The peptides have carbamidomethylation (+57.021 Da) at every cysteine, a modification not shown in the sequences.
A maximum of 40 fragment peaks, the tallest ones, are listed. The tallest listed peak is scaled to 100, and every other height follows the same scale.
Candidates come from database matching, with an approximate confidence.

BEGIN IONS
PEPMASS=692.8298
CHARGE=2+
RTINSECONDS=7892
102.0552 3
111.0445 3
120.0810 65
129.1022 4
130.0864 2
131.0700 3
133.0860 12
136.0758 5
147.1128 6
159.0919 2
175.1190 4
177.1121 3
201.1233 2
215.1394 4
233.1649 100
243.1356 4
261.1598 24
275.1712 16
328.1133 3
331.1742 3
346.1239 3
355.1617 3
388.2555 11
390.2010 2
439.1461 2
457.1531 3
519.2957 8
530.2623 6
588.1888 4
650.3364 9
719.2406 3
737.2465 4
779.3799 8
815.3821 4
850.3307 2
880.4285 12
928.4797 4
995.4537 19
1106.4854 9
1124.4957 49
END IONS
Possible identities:
1. FIEDTEMMIGAK: confident, 99%
Modified residues: none | Molecular formula: C60H97N13O20S2 | Mass error: +2.6 ppm | Share of listed intensity explained: 84% | Organism: Homo sapiens | Measured neutral mass: 1383.645 Da | Residues the ladder does not order: F1-I2, G10-A11
Explained peaks:
m/z 102.0552: immonium E
m/z 120.0810: immonium F
m/z 129.1022: y1-H2O
m/z 130.0864: y1-NH3
m/z 147.1128: y1
m/z 201.1233: y2-NH3
m/z 215.1394: internal IE-CO
m/z 233.1649: a2
m/z 243.1356: internal IE
m/z 261.1598: b2
m/z 275.1712: y3
m/z 328.1133: internal EDT-H2O
m/z 346.1239: internal EDT
m/z 388.2555: y4
m/z 390.2010: b3
m/z 519.2957: y5
m/z 650.3364: y6
m/z 779.3799: y7
m/z 880.4285: y8
m/z 995.4537: y9
m/z 1106.4854: y10-H2O
m/z 1124.4957: y10

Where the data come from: The sample derives from Homo sapiens. Sample details: material: colorectal tissue, microdissected cells (FFPE); clinical group: cancer. Digestion protease: trypsin. Frag. method: HCD.